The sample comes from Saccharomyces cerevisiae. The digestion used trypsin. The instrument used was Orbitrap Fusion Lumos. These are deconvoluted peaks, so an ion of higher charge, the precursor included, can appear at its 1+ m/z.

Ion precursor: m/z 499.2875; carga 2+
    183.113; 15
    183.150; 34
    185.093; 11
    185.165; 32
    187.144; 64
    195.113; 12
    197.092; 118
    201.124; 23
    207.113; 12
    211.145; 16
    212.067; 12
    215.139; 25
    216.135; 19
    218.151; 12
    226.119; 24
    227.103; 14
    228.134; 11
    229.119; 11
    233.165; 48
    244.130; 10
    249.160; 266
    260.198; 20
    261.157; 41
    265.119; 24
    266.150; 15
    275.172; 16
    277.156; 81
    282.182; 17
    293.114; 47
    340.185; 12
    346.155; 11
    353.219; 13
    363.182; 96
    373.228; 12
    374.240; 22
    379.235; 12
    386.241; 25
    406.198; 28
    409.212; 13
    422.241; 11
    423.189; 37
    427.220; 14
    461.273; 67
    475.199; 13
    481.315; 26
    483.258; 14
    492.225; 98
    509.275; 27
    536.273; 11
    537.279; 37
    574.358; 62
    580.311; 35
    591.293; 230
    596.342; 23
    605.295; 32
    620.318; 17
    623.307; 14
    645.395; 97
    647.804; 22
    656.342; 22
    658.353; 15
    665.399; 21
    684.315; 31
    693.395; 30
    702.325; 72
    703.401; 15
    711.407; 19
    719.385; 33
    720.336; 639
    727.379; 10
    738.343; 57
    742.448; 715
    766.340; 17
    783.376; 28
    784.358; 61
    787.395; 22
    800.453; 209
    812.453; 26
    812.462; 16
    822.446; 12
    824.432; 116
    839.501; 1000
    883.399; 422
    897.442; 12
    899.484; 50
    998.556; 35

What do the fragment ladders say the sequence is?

Neutral precursor mass: 996.560 Da, from m/z 499.2875 at charge 2+.

Take water plus a proton (19.018) as the start and read the y series from the C-terminus:
y2 260.198: +241.180 = a gap consistent with K + L/I
y3 374.240: +114.042 = N
y4 461.273: +87.033 = S
y5 574.358: +113.085 = L/I
y6 645.395: +71.037 = A
y7 742.448: +97.053 = P
y8 839.501: +97.053 = P
Remaining mass between the last y ion and MH+: 158.07 = a gap consistent with A + S, or G + T

That gives (158.07 Da)PPALSN(241.180 Da); these steps do not settle the rest. Mass does not tell L from I, so L stands for either.

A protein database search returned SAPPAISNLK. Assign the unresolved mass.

158.07 = SA (calculated 158.069)
241.180 = LK (calculated 241.179)
Whole peptide: calculated 996.560 Da, measured 996.560.

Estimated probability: 0.99
Assignments: {"228.134": "a3", "260.198": "y2", "266.150": "internal-APP", "282.182": "internal-PAI", "374.240": "y3", "379.235": "internal-PPAI", "461.273": "y4", "483.258": "internal-PAISN", "574.358": "y5", "580.311": "internal-PPAISN", "596.342": "internal-PAISNL", "645.395": "y6", "742.448": "y7", "839.501": "y8"}